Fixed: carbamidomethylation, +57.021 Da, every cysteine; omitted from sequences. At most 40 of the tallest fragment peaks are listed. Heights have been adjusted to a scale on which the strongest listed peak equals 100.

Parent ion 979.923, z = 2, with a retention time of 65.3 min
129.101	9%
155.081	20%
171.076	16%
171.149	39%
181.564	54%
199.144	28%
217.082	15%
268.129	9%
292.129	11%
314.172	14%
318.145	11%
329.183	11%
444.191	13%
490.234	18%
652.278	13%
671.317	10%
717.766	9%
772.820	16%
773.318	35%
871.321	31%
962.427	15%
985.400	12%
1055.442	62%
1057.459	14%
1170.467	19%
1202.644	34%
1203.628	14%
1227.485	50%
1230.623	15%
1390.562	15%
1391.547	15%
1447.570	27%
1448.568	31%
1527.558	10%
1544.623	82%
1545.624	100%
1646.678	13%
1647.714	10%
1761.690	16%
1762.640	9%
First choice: VVDTPGYGDAINCRDCF, 0.99
Modifications: only the fixed ones
Formula: C82H123N23O29S2
Monoisotopic mass: 1957.8298 Da
Backbone bonds with an ion: 9 of 16
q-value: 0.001
Protein: Septin-2 (SEPTIN2, Q15019)
Position in protein: 99-115
Taxon: Homo sapiens
Order not shown by the fragments: A10-I11, N12-F17
Ions assigned:
  155.08 internal PG
  171.15 a2
  199.14 b2
  217.08 internal DT
  314.17 b3
  318.15 internal PGY
  772.82 y13^2+
  871.32 y6
  1055.44 y8
  1170.47 y9
  1227.49 y10
  1390.56 y11
  1447.57 y12
  1448.57 y12 13C
  1544.62 y13
  1545.62 y13 13C

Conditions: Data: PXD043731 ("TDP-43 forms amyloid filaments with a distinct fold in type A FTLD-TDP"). In terms of species, the sample is from Homo sapiens. Peptides were generated by digestion with chymotrypsin. Acquisition: HCD on Orbitrap Eclipse.